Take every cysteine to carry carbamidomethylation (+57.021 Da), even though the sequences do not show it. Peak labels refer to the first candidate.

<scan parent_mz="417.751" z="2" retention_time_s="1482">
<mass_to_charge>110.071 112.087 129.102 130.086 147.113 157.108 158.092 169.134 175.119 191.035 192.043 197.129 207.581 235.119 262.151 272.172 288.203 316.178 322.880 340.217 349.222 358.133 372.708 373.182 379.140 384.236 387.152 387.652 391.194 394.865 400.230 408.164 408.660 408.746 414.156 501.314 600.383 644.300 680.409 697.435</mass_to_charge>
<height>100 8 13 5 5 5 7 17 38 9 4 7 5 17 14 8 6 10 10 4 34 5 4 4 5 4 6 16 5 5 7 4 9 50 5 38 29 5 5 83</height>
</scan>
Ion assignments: y(1) (175.12), y(2) (272.17), y(4) (501.31), y(5) (600.38), y(6) (697.44), y(6)^2+ (349.22), b(2) (235.12), y(1)-H2O (157.11), y(1)-NH3 (158.09), y(6)-NH3 (680.41), y(6)-H2O^2+ (340.22), b(3)-H2O (316.18), precursor-H2O^2+ (408.75), internal PV-CO (169.13), internal PV (197.13), imm. H (110.07), imm. R-NH3 (112.09)
Proposed peptide: HPVTKPR - confident, 99%
Modified residues: none | Molecular formula: C37H63N13O9 | Monoisotopic mass: 833.4872 Da | Intensity explained: 75% | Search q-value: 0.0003 | Stretches of unproven order: T4-K5

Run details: Cleaved with trypsin. Acquired on Orbitrap Exploris 480 with HCD.